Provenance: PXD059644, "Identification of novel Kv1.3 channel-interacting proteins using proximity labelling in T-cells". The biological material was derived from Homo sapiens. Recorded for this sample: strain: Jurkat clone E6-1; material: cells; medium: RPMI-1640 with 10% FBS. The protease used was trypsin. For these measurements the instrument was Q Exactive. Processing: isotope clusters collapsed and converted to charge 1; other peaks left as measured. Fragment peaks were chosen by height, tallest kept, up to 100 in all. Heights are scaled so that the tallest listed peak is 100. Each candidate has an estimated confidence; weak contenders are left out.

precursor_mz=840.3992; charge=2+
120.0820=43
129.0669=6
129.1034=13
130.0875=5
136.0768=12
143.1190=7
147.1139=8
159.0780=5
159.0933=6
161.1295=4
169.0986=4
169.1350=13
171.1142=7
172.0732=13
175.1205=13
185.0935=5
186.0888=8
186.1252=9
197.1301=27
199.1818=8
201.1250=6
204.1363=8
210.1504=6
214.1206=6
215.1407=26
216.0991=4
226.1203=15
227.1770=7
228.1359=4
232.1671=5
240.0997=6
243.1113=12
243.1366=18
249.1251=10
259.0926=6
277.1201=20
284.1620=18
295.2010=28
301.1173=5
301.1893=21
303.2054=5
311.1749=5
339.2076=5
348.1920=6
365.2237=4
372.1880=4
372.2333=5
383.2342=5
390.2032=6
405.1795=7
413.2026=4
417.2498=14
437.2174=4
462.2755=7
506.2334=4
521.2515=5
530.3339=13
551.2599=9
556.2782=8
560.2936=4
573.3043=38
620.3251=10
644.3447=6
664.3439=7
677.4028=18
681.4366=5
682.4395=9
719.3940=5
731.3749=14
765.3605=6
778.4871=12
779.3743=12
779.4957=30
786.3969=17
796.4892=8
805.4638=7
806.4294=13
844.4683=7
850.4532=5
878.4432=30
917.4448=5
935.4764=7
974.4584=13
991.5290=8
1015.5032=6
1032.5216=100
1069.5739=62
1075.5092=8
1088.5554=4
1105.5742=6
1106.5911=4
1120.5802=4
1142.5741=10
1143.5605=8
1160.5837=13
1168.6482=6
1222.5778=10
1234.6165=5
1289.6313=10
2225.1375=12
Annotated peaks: 175.1205 [y1]; 560.2936 [y4]; 786.3969 [y6]; 917.4448 [y7]; 974.4584 [y8]; 1075.5092 [y9]; 1222.5778 [y10]; 171.1142 [b2]; 311.1749 [b4-H2O]; 143.1190 [a2]; 120.0820 [immonium F]; 159.0933 [immonium W]
Ranking:
1. AVTGEFTGMPEQWAR (fairly high, 90%)
Calculated monoisotopic mass: 1678.7773 Da; Bonds covered: 8 of 14; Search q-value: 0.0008; Specificity: one end was not made by the enzyme; Order not fixed by the main ion series: A1-V2, T3-E5, P10-E11, Q12-A14